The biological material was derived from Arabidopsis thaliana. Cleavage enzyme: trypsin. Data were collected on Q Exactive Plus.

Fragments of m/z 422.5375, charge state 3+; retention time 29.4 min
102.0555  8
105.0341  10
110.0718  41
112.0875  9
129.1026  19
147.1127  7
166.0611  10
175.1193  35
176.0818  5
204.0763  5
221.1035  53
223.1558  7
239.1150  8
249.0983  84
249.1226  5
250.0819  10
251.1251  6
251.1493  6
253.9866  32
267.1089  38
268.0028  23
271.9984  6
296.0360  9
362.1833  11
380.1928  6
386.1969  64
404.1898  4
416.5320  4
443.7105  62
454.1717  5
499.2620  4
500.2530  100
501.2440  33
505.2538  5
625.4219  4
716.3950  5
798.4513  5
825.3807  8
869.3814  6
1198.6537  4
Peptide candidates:
* EHLDGGRPGGDR | very high, 99%
PTMs: none
Formula: C50H80N20O19
Mass error: -0.1 ppm
Cleavages seen: 6 of 11
Observed mass: 1264.591 Da
Explained peaks: y1+ at 175.1193 | y4+ at 404.1898 | y5+ at 501.2440 | y5++ at 251.1251 | y8++ at 386.1969 | y9++ at 443.7105 | y10++ at 500.2530 | b2+ at 267.1089 | b3+ at 380.1928 | y9-NH3+ at 869.3814 | b2-H2O+ at 249.0983 | b3-H2O+ at 362.1833 | a1+ at 102.0555 | a2+ at 239.1150 | precursor-H2O+++ at 416.5320 | internal HL-CO at 223.1558 | internal HL at 251.1493 | immonium H at 110.0718 | immonium R-NH3 at 112.0875